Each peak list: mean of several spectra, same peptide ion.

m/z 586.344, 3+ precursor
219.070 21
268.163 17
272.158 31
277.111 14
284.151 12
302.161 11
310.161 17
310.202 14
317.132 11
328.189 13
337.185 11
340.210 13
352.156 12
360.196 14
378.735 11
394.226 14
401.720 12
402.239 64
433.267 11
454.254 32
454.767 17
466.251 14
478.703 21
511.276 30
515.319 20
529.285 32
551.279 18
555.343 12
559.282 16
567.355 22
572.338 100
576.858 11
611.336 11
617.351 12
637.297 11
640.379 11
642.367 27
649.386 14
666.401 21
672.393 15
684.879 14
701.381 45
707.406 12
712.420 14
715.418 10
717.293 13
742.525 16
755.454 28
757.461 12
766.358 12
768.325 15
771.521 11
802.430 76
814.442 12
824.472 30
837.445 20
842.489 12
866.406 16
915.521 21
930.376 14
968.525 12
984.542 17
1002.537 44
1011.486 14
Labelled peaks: y4 (402.239); y5 +I (515.319); y6 +G (572.338); y7 +E (701.381); y8 +T (802.430); y8²⁺ (401.720); y9 +L (915.521); y10 +S (1002.537); b3 +TGL (272.158); b6 +VTG (529.285); b7 +I (642.367); b8 +I (755.454); b9 +S (842.489); y10-H2O (984.542); y14-H2O²⁺ (684.879); b5-H2O (454.254); b6-H2O (511.276); b9-H2O (824.472); internal SLT-H2O (284.151); internal SLT (302.161)
Potential peptides:
  TGLVTGIISLTEGIAVGR	99%
Molecular formula: C77H137N21O25
Explained intensity: 51%
Cleavages seen: 10 of 17
Residues whose order the peaks leave open: T1-L3, V4-G6, A15-R18

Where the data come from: The sample under study is from Zea mays. Fragmented using CID.